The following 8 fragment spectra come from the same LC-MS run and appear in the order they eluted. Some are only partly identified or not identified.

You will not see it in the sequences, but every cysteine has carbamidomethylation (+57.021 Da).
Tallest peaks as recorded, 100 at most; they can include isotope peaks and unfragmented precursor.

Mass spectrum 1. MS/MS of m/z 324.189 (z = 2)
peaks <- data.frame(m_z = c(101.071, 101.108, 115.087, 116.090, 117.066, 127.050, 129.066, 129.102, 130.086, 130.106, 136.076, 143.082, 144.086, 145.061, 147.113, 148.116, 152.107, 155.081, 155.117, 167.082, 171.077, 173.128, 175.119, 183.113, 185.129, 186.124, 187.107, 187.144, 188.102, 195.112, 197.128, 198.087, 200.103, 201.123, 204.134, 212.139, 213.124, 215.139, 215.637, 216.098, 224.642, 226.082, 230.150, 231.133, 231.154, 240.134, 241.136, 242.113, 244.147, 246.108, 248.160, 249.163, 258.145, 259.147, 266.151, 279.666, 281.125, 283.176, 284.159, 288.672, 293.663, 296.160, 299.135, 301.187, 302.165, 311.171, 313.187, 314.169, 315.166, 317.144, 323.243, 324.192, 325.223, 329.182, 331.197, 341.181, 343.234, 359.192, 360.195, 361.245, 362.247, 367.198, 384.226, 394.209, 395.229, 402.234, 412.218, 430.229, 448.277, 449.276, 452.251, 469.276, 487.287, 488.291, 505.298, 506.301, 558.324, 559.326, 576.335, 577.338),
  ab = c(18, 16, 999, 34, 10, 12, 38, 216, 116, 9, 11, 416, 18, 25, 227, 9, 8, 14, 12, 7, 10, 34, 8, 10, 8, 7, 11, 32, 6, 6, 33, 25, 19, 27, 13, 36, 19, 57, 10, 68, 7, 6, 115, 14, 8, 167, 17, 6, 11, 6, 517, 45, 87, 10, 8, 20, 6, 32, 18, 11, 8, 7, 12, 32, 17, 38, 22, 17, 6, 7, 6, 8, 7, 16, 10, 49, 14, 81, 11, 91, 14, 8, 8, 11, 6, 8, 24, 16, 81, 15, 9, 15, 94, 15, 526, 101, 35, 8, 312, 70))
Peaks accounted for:
147.113  y1+ +K
248.160  y2+ +T
361.245  y3+ +L
448.277  y4+ +S
224.642  y4++
505.298  y5+ +G
576.335  y6+ +A
288.672  y6++
143.082  b2+ +AA
200.103  b3+ +G
129.102  y1-H2O+
130.086  y1-NH3+
230.150  y2-H2O+
231.133  y2-NH3+
343.234  y3-H2O+
215.637  y4-H2O++
487.287  y5-H2O+
244.147  y5-H2O++
558.324  y6-H2O+
279.666  y6-H2O++
115.087  a2+
324.192  prec++
101.071  internal AG-CO
117.066  internal GS-CO
127.050  internal GS-H2O
129.066  internal AG
145.061  internal GS
173.128  internal SL-CO
183.113  internal SL-H2O
187.144  internal LT-CO
197.128  internal LT-H2O
198.087  internal AGS-H2O
201.123  internal SL
215.139  internal LT
216.098  internal AGS
240.134  internal GSL-H2O
258.145  internal GSL
329.182  internal AGSL
359.192  internal GSLT
101.108  immonium K
116.090  a2+ iso1
130.106  y1-H2O+ iso1
144.086  b2+ iso1
148.116  y1+ iso1
231.154  y2-H2O+ iso1
241.136  internal GSL-H2O iso1
249.163  y2+ iso1
259.147  internal GSL iso1
360.195  internal GSLT iso1
362.247  y3+ iso1
449.276  y4+ iso1
488.291  y5-H2O+ iso1
506.301  y5+ iso1
559.326  y6-H2O+ iso1
577.338  y6+ iso1
Sequences that fit:
* AAGSLTK - 99%
Protein's organism: Homo sapiens

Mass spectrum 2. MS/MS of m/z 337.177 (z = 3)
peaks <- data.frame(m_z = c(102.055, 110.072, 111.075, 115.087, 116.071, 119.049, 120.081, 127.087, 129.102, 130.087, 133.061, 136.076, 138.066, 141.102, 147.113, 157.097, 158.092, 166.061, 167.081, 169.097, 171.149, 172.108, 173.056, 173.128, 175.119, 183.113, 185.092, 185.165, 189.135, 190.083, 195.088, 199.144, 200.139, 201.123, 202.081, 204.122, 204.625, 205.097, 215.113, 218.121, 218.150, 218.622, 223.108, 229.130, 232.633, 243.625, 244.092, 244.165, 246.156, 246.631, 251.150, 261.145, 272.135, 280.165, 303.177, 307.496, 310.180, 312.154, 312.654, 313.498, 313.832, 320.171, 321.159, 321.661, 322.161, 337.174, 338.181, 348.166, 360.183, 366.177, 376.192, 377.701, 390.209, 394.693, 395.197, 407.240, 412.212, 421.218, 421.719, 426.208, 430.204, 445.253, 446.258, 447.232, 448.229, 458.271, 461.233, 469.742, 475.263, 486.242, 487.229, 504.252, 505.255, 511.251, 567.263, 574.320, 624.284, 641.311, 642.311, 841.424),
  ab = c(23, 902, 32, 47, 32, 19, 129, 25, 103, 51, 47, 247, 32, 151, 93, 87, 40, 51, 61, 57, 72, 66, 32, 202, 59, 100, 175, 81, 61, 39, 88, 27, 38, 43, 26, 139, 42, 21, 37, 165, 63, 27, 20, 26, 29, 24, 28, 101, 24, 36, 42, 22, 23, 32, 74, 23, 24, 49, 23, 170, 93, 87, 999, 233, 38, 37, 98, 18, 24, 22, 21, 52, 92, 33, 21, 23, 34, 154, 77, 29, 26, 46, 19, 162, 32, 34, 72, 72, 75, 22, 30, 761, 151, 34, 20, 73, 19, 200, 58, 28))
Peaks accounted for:
147.113  y1+ +K
244.165  y2+ +P
504.252  y4+ +EM
641.311  y5+ +H
321.159  y5++
841.424  y7+ +TV
421.218  y7++
469.742  y8++ +P
313.498  y8+++
169.097  b2+ +AP
129.102  y1-H2O+
130.087  y1-NH3+
486.242  y4-H2O+
243.625  y4-H2O++
624.284  y5-NH3+
312.154  y5-H2O++
412.212  y7-H2O++
461.233  y8-NH3++
141.102  a2+
337.174  prec+++
173.128  internal TV-CO
183.113  internal TV-H2O
201.123  internal TV
320.171  internal TVH-H2O
338.181  internal TVH
348.166  internal VHE-H2O
366.177  internal VHE
102.055  immonium E
110.072  immonium H
111.075  immonium H iso1
312.654  y5-H2O++ iso1
313.832  y8+++ iso1
321.661  y5++ iso1
322.161  y5++ iso2
421.719  y7++ iso1
505.255  y4+ iso1
642.311  y5+ iso1
Sequences that fit:
* APTVHEMPK - 98%
Protein's organism: Homo sapiens

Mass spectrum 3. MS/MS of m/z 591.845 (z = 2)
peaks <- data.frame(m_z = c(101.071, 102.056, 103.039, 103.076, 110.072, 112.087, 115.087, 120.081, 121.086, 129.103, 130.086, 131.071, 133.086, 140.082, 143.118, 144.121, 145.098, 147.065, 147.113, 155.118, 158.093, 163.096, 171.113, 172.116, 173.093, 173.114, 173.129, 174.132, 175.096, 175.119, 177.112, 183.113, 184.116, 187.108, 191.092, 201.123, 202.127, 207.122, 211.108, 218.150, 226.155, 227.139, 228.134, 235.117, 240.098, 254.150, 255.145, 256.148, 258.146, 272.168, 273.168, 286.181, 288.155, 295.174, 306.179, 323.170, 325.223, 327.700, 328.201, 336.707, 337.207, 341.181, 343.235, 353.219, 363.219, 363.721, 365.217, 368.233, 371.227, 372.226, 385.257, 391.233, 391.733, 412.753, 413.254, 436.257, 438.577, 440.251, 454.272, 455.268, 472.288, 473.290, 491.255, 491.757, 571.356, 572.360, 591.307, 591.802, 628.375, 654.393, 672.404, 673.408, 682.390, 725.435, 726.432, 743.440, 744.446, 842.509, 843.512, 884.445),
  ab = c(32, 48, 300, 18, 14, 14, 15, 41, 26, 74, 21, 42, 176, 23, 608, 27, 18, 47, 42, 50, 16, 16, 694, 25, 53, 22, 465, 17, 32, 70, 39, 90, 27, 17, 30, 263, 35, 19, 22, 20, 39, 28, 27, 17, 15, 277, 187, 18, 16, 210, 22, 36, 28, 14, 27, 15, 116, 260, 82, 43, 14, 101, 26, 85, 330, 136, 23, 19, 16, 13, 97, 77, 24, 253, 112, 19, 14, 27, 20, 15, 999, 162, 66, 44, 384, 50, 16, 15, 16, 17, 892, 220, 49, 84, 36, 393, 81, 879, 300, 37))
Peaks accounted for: none
Sequences that fit: unknown

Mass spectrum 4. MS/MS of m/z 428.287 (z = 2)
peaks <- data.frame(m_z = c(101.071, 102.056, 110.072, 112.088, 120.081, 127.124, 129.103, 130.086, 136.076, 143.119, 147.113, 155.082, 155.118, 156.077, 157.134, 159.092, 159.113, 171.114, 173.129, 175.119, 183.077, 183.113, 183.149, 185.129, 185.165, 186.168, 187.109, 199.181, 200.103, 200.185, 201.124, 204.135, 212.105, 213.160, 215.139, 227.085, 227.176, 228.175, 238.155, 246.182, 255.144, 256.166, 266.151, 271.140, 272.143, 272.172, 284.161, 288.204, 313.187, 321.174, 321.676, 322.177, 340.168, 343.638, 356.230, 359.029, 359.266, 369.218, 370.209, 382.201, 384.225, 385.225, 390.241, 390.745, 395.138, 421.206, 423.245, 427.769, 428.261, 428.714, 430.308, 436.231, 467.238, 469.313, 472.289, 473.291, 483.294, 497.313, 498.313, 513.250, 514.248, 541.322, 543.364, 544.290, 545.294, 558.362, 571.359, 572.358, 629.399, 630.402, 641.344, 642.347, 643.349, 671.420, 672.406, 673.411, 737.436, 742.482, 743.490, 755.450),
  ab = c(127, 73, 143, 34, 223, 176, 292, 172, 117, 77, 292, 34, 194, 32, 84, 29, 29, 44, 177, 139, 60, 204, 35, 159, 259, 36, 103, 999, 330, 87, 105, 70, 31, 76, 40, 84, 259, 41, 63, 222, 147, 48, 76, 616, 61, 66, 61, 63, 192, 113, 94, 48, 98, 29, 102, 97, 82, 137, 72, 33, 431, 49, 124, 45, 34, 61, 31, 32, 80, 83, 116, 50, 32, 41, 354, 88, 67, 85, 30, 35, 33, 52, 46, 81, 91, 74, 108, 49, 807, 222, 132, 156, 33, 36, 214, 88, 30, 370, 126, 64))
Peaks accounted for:
147.113  y1+ +K
430.308  y4+ +GLI
558.362  y5+ +Q
629.399  y6+ +A
742.482  y7+ +L
227.176  b2+ +LL
483.294  b5+ +AQG
129.103  y1-H2O+
130.086  y1-NH3+
199.181  a2+
313.187  internal LAQ
370.209  internal LAQG
101.071  immonium Q
200.185  a2+ iso1
630.402  y6+ iso1
743.490  y7+ iso1
Sequences that fit:
* LLAQGLIK - 45%
* IIAQGLIK - 45%

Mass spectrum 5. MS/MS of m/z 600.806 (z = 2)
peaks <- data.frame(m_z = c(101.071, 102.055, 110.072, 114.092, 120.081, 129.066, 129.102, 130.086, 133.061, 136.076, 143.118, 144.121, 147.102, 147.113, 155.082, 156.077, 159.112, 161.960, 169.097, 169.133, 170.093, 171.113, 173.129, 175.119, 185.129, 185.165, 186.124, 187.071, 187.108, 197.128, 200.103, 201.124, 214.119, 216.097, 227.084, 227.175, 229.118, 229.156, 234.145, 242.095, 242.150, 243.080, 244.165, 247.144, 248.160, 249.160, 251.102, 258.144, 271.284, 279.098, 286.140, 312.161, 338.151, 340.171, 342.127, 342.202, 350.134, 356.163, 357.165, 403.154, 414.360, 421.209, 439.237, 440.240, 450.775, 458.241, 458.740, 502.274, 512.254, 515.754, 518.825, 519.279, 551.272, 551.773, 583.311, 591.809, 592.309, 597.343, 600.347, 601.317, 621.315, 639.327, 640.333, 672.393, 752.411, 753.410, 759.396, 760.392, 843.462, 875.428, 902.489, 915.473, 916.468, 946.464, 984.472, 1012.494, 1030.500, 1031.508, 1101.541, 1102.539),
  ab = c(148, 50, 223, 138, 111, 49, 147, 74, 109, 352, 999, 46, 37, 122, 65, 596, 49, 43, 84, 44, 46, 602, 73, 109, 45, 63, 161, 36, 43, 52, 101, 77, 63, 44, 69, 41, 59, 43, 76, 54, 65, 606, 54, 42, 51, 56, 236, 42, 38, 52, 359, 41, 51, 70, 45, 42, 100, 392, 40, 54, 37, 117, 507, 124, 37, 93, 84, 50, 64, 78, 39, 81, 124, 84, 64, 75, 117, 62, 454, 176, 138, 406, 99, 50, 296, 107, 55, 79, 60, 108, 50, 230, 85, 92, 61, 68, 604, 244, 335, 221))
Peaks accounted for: none
Sequences that fit: no confident match

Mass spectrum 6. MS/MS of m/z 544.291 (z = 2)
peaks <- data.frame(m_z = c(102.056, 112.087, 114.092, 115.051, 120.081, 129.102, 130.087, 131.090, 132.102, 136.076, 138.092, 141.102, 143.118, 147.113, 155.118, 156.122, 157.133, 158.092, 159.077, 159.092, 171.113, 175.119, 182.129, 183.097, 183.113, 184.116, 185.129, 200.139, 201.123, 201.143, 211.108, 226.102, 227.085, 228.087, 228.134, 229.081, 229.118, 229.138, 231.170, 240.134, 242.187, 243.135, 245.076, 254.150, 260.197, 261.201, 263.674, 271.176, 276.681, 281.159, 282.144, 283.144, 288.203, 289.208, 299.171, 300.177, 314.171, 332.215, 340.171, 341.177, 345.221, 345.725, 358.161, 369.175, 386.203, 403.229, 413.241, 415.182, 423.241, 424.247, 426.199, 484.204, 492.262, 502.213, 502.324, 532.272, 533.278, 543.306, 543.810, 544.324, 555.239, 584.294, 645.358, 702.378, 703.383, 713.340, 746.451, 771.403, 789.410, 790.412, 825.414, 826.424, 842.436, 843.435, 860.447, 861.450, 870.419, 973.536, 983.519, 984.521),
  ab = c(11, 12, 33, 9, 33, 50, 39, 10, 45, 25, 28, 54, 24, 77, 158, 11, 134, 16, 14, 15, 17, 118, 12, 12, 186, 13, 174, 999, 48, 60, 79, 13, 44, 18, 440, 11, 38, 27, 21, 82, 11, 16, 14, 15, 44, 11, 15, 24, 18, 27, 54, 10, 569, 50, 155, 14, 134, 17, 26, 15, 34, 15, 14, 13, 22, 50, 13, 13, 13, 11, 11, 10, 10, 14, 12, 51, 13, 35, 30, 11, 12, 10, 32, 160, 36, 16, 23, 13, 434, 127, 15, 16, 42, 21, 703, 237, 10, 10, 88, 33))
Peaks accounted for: none
Sequences that fit: not identified

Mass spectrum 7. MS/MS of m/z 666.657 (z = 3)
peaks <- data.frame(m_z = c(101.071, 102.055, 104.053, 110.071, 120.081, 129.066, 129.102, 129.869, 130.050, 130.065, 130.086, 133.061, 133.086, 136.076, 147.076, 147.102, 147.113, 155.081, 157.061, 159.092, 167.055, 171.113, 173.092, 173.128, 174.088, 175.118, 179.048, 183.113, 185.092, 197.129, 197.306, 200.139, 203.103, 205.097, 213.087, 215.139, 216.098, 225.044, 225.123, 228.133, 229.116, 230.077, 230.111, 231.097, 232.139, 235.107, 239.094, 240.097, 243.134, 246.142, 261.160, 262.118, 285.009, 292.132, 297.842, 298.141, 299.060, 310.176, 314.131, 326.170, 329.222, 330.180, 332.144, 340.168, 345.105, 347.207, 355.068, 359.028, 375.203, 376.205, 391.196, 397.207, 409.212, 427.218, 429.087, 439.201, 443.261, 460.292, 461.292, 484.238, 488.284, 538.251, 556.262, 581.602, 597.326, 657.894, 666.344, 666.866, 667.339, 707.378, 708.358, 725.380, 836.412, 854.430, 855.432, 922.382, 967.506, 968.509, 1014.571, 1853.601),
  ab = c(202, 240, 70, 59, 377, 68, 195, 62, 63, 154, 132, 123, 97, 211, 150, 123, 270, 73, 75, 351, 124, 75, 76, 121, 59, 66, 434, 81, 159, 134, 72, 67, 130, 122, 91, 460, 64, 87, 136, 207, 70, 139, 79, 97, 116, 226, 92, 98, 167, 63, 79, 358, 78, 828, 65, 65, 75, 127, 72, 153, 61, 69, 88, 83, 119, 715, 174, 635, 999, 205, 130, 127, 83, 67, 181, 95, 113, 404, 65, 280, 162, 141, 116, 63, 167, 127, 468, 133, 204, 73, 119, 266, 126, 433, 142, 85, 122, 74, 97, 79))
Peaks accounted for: none
Sequences that fit: not identified

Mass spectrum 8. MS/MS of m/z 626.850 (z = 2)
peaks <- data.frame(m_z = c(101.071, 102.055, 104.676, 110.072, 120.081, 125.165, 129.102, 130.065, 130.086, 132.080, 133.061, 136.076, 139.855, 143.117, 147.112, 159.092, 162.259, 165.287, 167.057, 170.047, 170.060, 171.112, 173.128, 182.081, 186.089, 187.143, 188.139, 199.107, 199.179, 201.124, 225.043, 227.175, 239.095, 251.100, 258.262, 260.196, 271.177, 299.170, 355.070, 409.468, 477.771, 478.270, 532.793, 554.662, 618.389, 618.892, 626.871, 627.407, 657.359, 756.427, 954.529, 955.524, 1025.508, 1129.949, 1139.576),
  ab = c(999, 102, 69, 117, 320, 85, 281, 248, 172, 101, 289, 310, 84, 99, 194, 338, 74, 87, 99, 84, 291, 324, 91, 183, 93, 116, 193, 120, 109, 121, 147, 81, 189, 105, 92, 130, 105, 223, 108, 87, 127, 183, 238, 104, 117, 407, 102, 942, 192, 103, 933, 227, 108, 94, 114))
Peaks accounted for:
147.112  y1+ +K
260.196  y2+ +L
657.359  y5+ +SYF
756.427  y6+ +V
954.529  y8+ +PT
477.771  y8++
171.112  b2+ +IG
299.170  b3+ +Q
129.102  y1-H2O+
130.086  y1-NH3+
532.793  y9-H2O++
143.117  a2+
271.177  a3+
101.071  immonium Q
120.081  immonium F
136.076  immonium Y
955.524  y8+ iso1
Sequences that fit:
* IGQPTVSYFLK - 90%
Protein's organism: Homo sapiens

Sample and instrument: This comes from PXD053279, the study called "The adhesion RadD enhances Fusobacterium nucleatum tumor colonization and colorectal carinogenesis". The sample under study is from Homo sapiens. The study asks which human colorectal cancer cell surface receptor binds the Fusobacterium nucleatum adhesin RadD. Biotinylated membrane proteins from wild type or radD-deleted F. nucleatum were immobilised on streptavidin resin as bait and incubated with HCT116 cell membrane proteins. The bound proteins were then identified by mass spectrometry. The digestion used trypsin. The fragmentation method was HCD, and the measurements were made on Q Exactive HF.